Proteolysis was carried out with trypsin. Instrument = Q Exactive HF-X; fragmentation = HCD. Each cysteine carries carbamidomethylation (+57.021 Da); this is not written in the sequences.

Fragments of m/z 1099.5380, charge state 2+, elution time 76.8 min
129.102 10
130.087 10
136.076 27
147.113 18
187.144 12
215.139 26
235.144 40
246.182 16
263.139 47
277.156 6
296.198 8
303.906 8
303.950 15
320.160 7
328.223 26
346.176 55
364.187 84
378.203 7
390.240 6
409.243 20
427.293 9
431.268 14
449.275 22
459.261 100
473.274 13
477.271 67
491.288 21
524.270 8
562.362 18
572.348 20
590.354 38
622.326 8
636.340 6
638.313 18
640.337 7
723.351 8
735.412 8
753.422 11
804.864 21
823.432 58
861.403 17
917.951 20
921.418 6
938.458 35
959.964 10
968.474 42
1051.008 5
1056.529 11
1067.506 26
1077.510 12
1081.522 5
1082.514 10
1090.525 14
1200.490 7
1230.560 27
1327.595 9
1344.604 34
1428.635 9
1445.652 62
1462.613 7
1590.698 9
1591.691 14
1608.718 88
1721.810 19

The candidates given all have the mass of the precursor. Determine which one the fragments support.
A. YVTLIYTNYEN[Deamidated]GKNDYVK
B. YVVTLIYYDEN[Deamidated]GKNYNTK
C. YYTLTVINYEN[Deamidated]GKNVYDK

The answer is A.

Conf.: 99%
Identified fragments: y1-H2O+ (129.102); y1-NH3+ (130.087); imm. Y (136.076); y1+ (147.113); TL-CO internal (187.144); TL internal (215.139); a2+ (235.144); y2+ (246.182); b2+ (263.139); IY internal (277.156); TLI internal (328.223); b3-H2O+ (346.176); b3+ (364.187); IYT internal (378.203); LIY internal (390.240); y3+ (409.243); VTLI internal (427.293); a4+ (449.275); b4-H2O+ (459.261); b4+ (477.271); TLIY internal (491.288); y4+ (524.270); a5+ (562.362); b5-H2O+ (572.348); b5+ (590.354); y5+ (638.313); b6-H2O+ (735.412); b6+ (753.422); y13++ (804.864); y7+ (823.432); y14++ (861.403); y15++ (917.951); y8+ (938.458); y16-NH3++ (959.964); y16++ (968.474); y9+ (1067.506); prec-H2O++ (1090.525); y10+ (1230.560); y11-NH3+ (1327.595); y11+ (1344.604); y12-NH3+ (1428.635); y12+ (1445.652); y13-H2O+ (1590.698); y13-NH3+ (1591.691); y13+ (1608.718); y14+ (1721.810)